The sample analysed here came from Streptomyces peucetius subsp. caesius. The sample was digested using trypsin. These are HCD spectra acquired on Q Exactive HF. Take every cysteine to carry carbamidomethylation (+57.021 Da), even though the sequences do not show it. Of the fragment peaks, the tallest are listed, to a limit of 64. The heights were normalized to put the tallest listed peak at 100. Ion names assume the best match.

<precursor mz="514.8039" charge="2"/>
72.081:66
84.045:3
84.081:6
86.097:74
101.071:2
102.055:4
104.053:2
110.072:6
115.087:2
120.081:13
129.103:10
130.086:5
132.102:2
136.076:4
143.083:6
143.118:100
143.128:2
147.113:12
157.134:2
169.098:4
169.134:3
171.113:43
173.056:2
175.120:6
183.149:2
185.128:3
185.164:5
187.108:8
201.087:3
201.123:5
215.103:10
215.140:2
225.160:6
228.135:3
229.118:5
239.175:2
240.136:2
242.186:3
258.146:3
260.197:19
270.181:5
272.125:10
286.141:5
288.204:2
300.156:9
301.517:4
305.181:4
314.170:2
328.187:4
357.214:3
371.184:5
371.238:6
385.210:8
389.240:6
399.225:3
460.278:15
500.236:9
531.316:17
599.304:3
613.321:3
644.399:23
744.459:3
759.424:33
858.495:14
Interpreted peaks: 143.118 -> a2; 86.097 -> imm. L/I; 72.081 -> imm. V; 171.113 -> b2; 759.424 -> y7; 644.399 -> y6; 260.197 -> y2; 531.316 -> y5; 460.278 -> y4; 858.495 -> y8; 147.113 -> y1; 215.103 -> int. VD; 129.103 -> y1-H2O; 272.125 -> int. AAE; 300.156 -> int. DLA; 385.210 -> b4; 187.108 -> int. VD-CO; 389.240 -> y3; 84.081 -> imm. K-NH3; 143.083 -> int. AA; 201.123 -> int. DL-CO; 229.118 -> int. DL; 130.086 -> y1-NH3; 270.181 -> b3; 328.187 -> int. LVD; 102.055 -> imm. E; 201.087 -> int. AE; 185.128 -> int. LA; 242.186 -> a3; 84.045 -> imm. E-H2O; 399.225 -> int. VDLA; 357.214 -> a4; 157.134 -> int. LA-CO; 314.170 -> int. AEL; 115.087 -> int. AA-CO
Peptide: GLVDLAAELK 0.99
Chemical formula: C46H81N11O15 | Explained intensity: 82%